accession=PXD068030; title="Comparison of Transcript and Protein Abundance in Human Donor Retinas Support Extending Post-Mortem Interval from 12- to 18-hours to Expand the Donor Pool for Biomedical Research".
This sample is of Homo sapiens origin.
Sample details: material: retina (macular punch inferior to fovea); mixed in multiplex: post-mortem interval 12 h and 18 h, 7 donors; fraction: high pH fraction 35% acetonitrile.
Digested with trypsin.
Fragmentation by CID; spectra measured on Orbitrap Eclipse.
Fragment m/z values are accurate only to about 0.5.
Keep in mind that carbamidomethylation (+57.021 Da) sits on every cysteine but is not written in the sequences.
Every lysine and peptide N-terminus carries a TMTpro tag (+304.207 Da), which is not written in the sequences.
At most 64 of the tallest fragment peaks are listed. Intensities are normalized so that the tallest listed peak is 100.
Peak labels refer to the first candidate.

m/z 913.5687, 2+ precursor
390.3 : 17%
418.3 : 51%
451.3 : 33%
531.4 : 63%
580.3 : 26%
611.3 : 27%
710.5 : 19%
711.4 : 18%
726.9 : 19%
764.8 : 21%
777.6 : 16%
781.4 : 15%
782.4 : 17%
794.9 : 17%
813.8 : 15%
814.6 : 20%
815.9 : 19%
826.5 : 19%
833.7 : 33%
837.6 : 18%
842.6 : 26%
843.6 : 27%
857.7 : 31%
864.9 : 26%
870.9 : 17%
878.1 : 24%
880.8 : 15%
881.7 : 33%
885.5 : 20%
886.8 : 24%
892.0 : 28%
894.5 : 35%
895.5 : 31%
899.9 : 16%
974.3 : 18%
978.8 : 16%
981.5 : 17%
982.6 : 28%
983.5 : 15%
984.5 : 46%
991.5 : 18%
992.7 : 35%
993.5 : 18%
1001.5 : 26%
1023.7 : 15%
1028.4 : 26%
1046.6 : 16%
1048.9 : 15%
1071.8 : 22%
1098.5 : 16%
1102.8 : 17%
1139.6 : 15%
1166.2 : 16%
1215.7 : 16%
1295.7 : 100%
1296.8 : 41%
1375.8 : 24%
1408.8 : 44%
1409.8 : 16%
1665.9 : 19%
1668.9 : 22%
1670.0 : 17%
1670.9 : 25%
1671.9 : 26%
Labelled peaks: 1295.7 -> y9; 531.4 -> b2; 418.3 -> b1; 984.5 -> y6; 1408.8 -> y10; 1296.8 -> y9 M+1; 451.3 -> y1; 842.6 -> b5; 580.3 -> y2; 1375.8 -> b10; 390.3 -> a1; 1046.6 -> b7; 1409.8 -> y10 M+1
Matches:
1. ILPTIGFSIEK (confidence 0.99)
Mods: only the fixed ones | Chemical formula: C74[13C]14H146N14[15N]4O22 | Calculated mass: 1825.1210 Da | Precursor mass error: +1.0 ppm | Explained intensity: 32% | Backbone bonds with an ion: 6 of 10 | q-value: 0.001 | Protein: ADP-ribosylation factor-like protein 6 (ARL6, Q9H0F7) | Organism: Homo sapiens | Precursor neutral mass: 1825.123 Da